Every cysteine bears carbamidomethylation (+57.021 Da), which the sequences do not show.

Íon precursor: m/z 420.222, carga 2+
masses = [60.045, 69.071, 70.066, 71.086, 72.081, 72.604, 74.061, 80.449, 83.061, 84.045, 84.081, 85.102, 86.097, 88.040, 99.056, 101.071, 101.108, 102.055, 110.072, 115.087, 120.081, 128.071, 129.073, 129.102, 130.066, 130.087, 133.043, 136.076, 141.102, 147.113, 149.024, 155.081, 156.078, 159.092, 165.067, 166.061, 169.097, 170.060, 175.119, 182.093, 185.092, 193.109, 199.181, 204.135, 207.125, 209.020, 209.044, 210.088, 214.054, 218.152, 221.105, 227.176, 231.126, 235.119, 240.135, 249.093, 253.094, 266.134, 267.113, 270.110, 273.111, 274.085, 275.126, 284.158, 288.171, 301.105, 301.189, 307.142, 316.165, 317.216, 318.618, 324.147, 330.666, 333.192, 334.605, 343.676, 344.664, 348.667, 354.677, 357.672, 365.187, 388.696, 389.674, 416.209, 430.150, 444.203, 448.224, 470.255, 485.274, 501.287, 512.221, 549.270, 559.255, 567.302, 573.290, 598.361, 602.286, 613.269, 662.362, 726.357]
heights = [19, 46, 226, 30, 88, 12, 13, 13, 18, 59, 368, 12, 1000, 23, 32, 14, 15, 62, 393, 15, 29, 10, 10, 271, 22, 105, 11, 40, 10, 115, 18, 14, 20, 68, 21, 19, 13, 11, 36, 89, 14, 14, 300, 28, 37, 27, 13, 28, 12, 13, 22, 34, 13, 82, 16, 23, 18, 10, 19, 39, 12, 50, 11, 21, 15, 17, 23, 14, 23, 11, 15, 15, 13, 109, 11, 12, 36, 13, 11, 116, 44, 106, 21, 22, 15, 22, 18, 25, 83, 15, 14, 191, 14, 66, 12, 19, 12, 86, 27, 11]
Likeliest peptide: IITM(ox)M(ox)AK (confident)
Modifications: oxidation on M4 and oxidation on M5
Theoretical neutral mass: 838.4292 Da
Matched intensity: 48%
Bonds covered: 6 of 6
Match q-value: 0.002
Precursor neutral mass: 838.429 Da
Residues whose order the peaks leave open: none
What each peak is:
74.061 imm(T)
84.081 imm(K-NH3)
86.097 imm(L/I)
101.108 imm(K)
129.102 y1-H2O
130.087 y1-NH3
147.113 y1
199.181 a2
218.152 y2
227.176 b2
301.189 y3-CH4SO
307.142 y5++
354.677 y6-H2O++
365.187 y3
448.224 y4-CH4SO
512.221 y4
549.270 y5-CH4SO
613.269 y5
726.357 y6

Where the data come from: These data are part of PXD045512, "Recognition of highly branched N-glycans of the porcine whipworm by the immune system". This one is from Trichuris suis. The proteins had been digested by trypsin. What were the spectra measured on? Q Exactive.